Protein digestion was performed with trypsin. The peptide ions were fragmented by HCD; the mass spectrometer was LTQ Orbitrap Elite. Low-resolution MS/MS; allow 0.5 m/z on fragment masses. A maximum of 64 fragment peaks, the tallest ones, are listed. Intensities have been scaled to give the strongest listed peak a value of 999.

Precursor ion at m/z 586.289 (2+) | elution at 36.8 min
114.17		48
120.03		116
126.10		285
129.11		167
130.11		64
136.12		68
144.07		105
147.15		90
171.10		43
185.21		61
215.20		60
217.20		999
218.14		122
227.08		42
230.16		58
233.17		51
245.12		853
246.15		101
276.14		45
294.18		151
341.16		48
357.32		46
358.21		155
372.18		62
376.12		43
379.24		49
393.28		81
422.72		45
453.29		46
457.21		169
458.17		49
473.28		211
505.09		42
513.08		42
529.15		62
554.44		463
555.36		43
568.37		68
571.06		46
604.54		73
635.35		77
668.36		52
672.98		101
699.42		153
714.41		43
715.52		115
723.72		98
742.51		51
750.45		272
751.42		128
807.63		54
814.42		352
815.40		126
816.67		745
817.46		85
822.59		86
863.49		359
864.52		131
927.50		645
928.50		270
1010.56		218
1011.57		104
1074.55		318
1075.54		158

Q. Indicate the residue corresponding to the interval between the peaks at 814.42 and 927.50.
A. The gap equals 113.08 and corresponds to leucine or isoleucine (L/I), which has a residue mass of 113.08.

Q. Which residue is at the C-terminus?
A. Lysine (K).

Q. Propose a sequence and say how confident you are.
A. PFIDLEYM(+15.99)K
Est. probability: 0.99
Other possibilities: -

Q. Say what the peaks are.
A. 120.03 -> imm. F | 129.11 -> y1-H2O | 136.12 -> imm. Y | 147.15 -> y1 | 217.20 -> a2 | 227.08 -> b2-H2O | 245.12 -> b2 | 276.14 -> y2-H2O | 294.18 -> y2 | 358.21 -> b3 | 457.21 -> y3 | 458.17 -> y3 M+1 | 473.28 -> b4 | 699.42 -> y5 | 715.52 -> b6 | 814.42 -> y6 | 815.40 -> y6 M+1 | 927.50 -> y7 | 928.50 -> y7 M+1 | 1074.55 -> y8 | 1075.54 -> y8 M+1

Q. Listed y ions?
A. y1, y2, y3, y5, y6, y7 and y8.

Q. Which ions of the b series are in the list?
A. b2, b3, b4 and b6.

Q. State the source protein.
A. Glyceraldehyde-3-phosphate dehydrogenase (Ccel_2275, B8I4V8, Ruminiclostridium cellulolyticum), residues 35 to 43.